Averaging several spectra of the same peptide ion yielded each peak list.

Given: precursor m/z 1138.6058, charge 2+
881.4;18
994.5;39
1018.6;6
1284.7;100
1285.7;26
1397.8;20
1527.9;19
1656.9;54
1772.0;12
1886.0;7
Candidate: (itraq8)-SLDEMLPAVAQGAIGIAC(cam)R
Posterior probability: 60%
Peaks accounted for:
881.4;18 (unassigned)
994.5;39 (unassigned)
1018.6;6 (unassigned)
1284.7;100 (unassigned)
1285.7;26 (unassigned)
1397.8;20 (unassigned)
1527.9;19 (y15)
1656.9;54 (y16)
1772.0;12 (y17)
1886.0;7 (unassigned)

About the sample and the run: Organism: Arabidopsis thaliana. Fragmentation = CID. The fragment scans are low resolution (about ±0.5 m/z).